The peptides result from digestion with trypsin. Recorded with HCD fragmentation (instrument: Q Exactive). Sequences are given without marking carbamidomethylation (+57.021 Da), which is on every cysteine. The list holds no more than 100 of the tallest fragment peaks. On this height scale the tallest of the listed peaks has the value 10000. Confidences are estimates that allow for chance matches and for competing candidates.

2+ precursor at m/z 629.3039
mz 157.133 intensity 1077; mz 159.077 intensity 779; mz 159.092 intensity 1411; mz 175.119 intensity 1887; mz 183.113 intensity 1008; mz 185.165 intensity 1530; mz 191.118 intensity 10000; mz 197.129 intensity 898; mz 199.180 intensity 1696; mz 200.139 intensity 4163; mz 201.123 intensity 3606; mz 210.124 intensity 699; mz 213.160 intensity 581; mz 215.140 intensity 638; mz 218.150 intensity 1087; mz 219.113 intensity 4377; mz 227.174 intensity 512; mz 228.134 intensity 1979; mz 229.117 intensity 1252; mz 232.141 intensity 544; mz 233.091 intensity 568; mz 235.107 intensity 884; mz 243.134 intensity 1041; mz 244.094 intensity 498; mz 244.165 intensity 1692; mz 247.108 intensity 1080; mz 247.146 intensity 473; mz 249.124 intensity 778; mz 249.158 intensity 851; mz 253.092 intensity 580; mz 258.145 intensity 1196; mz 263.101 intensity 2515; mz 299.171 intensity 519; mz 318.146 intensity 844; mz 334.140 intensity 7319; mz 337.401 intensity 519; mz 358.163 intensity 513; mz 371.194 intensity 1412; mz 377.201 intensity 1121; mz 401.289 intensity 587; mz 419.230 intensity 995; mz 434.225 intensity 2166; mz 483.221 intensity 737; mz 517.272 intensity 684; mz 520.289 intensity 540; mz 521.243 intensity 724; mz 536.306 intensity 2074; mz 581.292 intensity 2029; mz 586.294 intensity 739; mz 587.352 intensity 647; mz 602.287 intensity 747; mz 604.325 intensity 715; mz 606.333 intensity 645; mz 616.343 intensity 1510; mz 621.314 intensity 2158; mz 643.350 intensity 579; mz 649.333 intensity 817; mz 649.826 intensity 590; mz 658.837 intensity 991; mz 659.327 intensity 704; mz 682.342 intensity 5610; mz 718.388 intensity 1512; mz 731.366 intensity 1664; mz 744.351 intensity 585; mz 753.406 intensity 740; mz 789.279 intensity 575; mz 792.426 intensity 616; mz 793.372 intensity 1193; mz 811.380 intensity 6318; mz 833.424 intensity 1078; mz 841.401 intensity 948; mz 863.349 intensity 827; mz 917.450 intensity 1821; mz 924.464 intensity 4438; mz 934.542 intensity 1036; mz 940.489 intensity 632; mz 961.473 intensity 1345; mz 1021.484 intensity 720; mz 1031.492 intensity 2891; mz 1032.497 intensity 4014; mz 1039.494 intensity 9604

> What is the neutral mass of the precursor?
That works out to 1256.593 Da: (m/z − 1.00728) × 2.

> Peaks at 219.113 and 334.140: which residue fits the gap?
Between the peaks lies a gap of 115.027, matching aspartate (D), for which the residue mass is 115.027.

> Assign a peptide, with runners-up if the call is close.
- AFDIETFGTEK	99%

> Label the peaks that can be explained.
191.12 is a2 | 1039.49 is y9 | 334.14 is b3 | 811.38 is y7 | 682.34 is y6 | 924.46 is y8 | 219.11 is b2 | 201.12 is internal DI-CO | 263.10 is internal FD | 434.23 is y4 | 581.29 is y5 | 229.12 is internal DI | 258.15 is y2-H2O | 793.37 is y7-H2O | 377.20 is y3 | 243.13 is internal IE | 235.11 is internal FD-CO | 159.08 is internal GT | 249.12 is internal TF | 1021.48 is y9-H2O | 215.14 is internal IE-CO | 358.16 is internal DIE

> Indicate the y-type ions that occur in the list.
y3, y4, y5, y6, y7, y8 and y9.

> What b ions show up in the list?
b2 and b3.

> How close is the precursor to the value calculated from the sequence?
Calculated m/z: 629.3035; error: +0.6 ppm.